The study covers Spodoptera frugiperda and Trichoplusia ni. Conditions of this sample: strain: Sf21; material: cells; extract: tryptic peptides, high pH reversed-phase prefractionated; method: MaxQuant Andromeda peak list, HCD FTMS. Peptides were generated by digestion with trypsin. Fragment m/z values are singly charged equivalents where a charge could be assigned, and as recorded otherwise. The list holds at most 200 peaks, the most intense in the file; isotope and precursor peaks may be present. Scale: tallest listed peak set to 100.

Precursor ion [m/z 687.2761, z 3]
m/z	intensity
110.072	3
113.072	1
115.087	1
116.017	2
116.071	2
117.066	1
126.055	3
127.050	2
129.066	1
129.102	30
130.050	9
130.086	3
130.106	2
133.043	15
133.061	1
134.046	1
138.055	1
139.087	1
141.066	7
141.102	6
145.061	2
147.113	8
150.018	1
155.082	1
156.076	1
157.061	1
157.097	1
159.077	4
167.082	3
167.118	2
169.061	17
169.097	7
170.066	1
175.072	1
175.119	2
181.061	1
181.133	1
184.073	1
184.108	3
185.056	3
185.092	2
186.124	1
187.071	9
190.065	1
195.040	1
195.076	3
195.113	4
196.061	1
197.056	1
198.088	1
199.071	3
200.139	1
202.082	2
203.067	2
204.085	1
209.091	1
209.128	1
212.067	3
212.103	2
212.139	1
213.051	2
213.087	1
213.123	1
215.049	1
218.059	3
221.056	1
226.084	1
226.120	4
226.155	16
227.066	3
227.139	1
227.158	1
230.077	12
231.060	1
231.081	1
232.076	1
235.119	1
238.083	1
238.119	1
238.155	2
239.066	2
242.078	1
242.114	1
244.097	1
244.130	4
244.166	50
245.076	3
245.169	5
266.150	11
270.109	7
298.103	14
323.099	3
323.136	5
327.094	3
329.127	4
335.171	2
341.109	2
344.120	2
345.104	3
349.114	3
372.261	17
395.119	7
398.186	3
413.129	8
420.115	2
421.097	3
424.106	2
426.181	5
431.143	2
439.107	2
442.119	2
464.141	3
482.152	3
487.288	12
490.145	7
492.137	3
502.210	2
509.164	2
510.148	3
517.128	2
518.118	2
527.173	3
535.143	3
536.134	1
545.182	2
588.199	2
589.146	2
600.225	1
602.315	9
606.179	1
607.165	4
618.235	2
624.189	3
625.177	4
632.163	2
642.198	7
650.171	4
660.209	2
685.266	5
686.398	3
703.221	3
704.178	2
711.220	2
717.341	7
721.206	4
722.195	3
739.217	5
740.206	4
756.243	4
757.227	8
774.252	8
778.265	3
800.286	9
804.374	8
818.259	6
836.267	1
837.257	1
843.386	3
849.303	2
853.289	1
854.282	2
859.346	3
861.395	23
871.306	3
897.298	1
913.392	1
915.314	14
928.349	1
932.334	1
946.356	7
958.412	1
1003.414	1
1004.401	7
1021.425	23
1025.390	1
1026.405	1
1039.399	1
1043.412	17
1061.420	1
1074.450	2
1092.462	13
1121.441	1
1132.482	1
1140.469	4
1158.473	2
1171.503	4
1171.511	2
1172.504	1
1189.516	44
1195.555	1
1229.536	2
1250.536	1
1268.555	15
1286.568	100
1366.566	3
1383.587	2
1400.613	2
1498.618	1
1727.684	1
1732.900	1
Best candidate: EGEDNDNPPAC[Carbamidomethyl]GSDDDKPK 0.99
PTMs: carbamidomethylation on C11
Elemental formula: C80H122N24O38S
Precursor mass error: -0.4 ppm
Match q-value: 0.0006
Protein's organism: Spodoptera frugiperda
Observed mass: 2058.806 Da
Labelled peaks: GS-CO internal (117.07), GS-H2O internal (127.05), y_1-H2O (129.10), y_1-NH3 (130.09), y_1-H2O isotope (130.11), Imm-C(cam) (133.04), Imm-C(cam) isotope (134.05), PA-CO internal (141.10), GS internal (145.06), y_1 (147.11), a_2 (159.08), PP-CO internal (167.12), b_2-H2O (169.06), PA internal (169.10), b_2-H2O isotope (170.07), SD-CO internal (175.07), NP-CO internal (184.11), SD-H2O internal (185.06), b_2 (187.07), C[Carbamidomethyl]G-CO internal (190.07), PP internal (195.11), DN-CO internal (202.08), SD internal (203.07), NP internal (212.10), C[Carbamidomethyl]G internal (218.06), y_2-H2O (226.16), ED-H2O internal (227.07), y_2-NH3 (227.14), y_2-H2O isotope (227.16), DN internal (230.08), DD internal (231.06), DN internal isotope (231.08), AC[Carbamidomethyl] internal (232.08), DK internal (244.13), y_2 (244.17), ED internal (245.08), y_2 isotope (245.17), PPA internal (266.15), b_3-H2O (298.10), PAC[Carbamidomethyl] internal (329.13), NDN internal (344.12), DND internal (345.10), y_3 (372.26), b_4-H2O (413.13), PPAC[Carbamidomethyl] internal (426.18), b_4 (431.14), y_4 (487.29), y_9-H2O^2 (502.21), b_5-H2O (527.17), b_5 (545.18), y_5 (602.32), b_6-H2O (642.20), b_6 (660.21), y_6 (717.34), b_7-H2O (756.24), b_7-NH3 (757.23), b_7 (774.25), y_7 (804.37), y_8-H2O (843.39), b_8-H2O (853.29), b_8-NH3 (854.28), y_8 (861.40), b_8 (871.31), y_9-H2O (1003.41), y_9-NH3 (1004.40), y_9 (1021.43), b_10 (1039.40), y_10-H2O (1074.45), y_10 (1092.46), y_11-H2O (1171.50), y_11-H2O isotope (1172.50), y_11 (1189.52), y_12-H2O (1268.56), y_12 (1286.57), y_13-NH3 (1383.59), y_13 (1400.61), y_14-NH3 (1498.62), y_16-NH3 (1727.68)